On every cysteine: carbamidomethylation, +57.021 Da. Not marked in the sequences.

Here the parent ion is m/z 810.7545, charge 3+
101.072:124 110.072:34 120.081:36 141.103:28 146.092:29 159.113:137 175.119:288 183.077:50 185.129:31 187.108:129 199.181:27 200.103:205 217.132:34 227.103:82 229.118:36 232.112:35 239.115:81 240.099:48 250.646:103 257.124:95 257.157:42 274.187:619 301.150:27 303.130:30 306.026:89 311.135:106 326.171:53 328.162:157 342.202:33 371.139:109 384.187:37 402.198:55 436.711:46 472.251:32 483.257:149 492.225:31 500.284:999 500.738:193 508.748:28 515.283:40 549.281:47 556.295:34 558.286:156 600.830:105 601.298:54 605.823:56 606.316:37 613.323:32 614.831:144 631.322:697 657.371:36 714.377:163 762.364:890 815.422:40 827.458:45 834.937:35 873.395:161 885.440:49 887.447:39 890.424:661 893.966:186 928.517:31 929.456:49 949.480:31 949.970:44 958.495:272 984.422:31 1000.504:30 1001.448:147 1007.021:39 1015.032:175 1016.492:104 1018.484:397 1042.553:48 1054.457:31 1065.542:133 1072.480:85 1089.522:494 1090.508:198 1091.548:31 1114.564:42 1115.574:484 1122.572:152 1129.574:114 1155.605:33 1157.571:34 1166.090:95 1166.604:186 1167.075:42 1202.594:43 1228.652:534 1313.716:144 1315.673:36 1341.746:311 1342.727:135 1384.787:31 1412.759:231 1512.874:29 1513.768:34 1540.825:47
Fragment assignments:
y4+	500.284
y6+	762.364
y5+	631.322
y7+	890.424
y2+	274.187
b11+	1228.652
y9+	1089.522
b10+	1115.574
y8+	1018.484
b12+	1341.746
y1+	175.119
y16++	958.495
b13+	1412.759
int AQ	200.103
y8-H2O++	500.738
y15++	893.966
y17++	1015.032
y7-NH3+	873.395
int AQQ	328.162
b10++	558.286
y19++	1122.572
y4-NH3+	483.257
y8-NH3+	1001.448
b11++	614.831
a2+	159.113
y18++	1065.542
b2+	187.108
Q immonium	101.072
y4++	250.646
y20++	1166.090
int QQ	257.124
y9-NH3+	1072.480
int PE	227.103
b11-H2O++	605.823
b4+	402.198
int PEV	326.171
y15-NH3++	885.440
b10-H2O++	549.281
b14+	1540.825
y7-H2O++	436.711
y16-NH3++	949.970
y10+	1202.594
y2-NH3+	257.157
b5+	515.283
b8+	887.447
b11-NH3++	606.316
b4-H2O+	384.187
int LD	229.118
y11+	1315.673
b15++	834.937
y20-NH3++	1157.571
int LDL	342.202
y5-H2O+	613.323
int SRLD	472.251
y16-H2O++	949.480
a13+	1384.787
int IA	185.129
int SNT	303.130
b3+	301.150
Proposed peptide: VSNTLESRLDLIAQQMMPEVR (confidence 99%)
Formula: C102H176N30O34S2
Calculated monoisotopic mass: 2429.2407 Da
Precursor mass error: +0.4 ppm
Bonds covered: 17 of 20
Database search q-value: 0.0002
From protein: V-type proton ATPase subunit E 1 (ATP6V1E1, P36543)
Species: Homo sapiens
Neutral mass: 2429.242 Da
Order not shown by the fragments: S7-R8, L9-D10, P18-E19

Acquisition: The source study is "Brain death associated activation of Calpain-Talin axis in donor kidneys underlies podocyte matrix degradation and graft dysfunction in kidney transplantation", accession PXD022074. Taxon: Homo sapiens. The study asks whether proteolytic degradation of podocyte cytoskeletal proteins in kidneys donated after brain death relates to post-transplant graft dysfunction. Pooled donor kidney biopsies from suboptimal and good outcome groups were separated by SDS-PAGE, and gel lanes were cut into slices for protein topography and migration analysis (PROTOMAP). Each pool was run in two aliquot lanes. Recorded for this sample: run type: fraction series; material: kidney cortex biopsy, pooled; fraction: gel slice 17. The proteins were cleaved with trypsin. The spectra were recorded on Q Exactive HF.